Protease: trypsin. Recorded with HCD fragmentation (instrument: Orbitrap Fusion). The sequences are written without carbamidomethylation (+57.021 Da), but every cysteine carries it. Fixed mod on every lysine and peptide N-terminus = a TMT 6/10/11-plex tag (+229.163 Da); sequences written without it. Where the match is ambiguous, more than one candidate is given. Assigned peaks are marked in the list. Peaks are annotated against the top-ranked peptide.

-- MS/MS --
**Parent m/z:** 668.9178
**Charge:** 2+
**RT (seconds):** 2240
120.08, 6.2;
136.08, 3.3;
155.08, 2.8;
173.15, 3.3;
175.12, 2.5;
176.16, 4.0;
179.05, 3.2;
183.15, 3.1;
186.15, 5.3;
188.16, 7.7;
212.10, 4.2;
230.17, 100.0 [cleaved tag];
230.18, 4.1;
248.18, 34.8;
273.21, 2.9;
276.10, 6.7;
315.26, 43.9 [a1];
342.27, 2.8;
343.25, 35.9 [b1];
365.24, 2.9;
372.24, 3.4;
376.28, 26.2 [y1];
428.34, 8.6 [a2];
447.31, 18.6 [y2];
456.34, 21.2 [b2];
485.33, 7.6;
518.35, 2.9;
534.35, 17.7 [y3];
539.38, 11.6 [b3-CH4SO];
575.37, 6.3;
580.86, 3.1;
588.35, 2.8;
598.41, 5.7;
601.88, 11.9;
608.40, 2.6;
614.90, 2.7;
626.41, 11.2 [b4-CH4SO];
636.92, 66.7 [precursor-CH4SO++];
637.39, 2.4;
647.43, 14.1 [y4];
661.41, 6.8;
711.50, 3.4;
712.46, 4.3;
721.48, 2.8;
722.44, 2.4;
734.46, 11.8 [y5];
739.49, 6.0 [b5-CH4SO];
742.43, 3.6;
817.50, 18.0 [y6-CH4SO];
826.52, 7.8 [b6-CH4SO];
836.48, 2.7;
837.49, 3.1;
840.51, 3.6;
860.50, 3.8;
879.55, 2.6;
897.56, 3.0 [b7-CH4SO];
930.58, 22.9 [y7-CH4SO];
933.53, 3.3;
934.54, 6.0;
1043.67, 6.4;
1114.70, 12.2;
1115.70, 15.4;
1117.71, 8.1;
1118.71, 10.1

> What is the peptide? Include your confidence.
ILM[+15.9949]SLSAK 0.99

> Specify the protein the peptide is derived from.
Inositol polyphosphate-5-phosphatase A (Inpp5a, D3ZZX1), residues 351 to 358.

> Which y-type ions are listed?
y1, y2, y3, y4 and y5.

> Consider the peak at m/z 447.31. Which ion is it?
Identity of m/z 447.31: y2 - the last 2 residues (AK), charge 1+.